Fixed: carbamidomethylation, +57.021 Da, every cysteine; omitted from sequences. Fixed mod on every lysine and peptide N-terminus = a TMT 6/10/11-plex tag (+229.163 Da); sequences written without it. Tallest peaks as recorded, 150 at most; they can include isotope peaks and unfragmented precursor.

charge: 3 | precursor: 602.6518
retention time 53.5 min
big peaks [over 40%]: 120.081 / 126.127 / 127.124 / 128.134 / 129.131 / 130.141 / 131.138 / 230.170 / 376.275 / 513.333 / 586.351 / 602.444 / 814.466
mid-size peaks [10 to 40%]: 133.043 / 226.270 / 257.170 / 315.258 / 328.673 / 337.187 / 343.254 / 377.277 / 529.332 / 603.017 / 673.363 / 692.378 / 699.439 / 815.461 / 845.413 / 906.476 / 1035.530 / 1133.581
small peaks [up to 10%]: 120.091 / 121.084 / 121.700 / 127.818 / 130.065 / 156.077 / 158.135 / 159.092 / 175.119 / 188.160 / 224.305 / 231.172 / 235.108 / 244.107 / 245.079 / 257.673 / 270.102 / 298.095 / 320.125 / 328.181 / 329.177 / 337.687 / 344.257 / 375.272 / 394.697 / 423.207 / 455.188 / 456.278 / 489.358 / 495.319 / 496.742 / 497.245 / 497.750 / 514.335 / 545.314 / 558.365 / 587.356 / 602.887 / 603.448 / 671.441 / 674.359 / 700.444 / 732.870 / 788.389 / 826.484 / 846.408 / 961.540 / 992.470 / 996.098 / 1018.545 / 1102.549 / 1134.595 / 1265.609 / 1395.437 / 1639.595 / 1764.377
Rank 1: IWGLDFGDCHK
Estimated confidence: 99%
PTMs: only the fixed ones
Formula: C77[13C]8H126N18[15N]2O21S
Calculated mass: 1804.9336 Da
Protein: WD repeat-containing protein 3 (WDR3, Q9UNX4)
Residues: 617-627
Species: Homo sapiens
Measured neutral mass: 1804.934 Da
Residues whose order the peaks leave open: none
Fragment annotation: 376.275 y1 | 513.333 y2 | 257.170 y2^2 | 673.363 y3 | 337.187 y3^2 | 788.389 y4 | 394.697 y4^2 | 845.413 y5 | 423.207 y5^2 | 992.470 y6 | 496.742 y6^2 | 343.254 b1 | 529.332 b2 | 586.351 b3 | 699.439 b4 | 814.466 b5 | 961.540 b6 | 1018.545 b7 | 1133.581 b8 | 495.319 y2-H2O | 328.673 y3-NH3^2 | 315.258 a1 | 558.365 a3 | 671.441 a4 | 244.107 internal WG | 270.102 internal CH-CO | 298.095 internal CH | 320.125 internal DFG | 120.081 immonium F | 133.043 immonium C(cam) | 159.092 immonium W | 230.170 whole tag | 126.127 tag reporter | 127.124 tag reporter | 128.134 tag reporter | 129.131 tag reporter | 130.141 tag reporter | 131.138 tag reporter | 121.084 immonium F M+1 | 231.172 whole tag M+1 | 257.673 y2^2 M+1 | 329.177 y3-NH3^2 M+1 | 337.687 y3^2 M+1 | 344.257 b1 M+1 | 377.277 y1 M+1 | 497.245 y6^2 M+1 | 497.750 y6^2 M+2 | 514.335 y2 M+1 | 587.356 b3 M+1 | 700.444 b4 M+1 | 1134.595 b8 M+1

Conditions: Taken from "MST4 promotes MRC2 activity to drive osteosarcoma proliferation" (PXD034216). The sample comes from Homo sapiens. The sample: strain: SaOS-2; material: osteosarcoma cells; tmt mix: MST4 overexpression and empty vector control, three replicates each. Cleavage enzyme: trypsin. Measured on Orbitrap Fusion (HCD).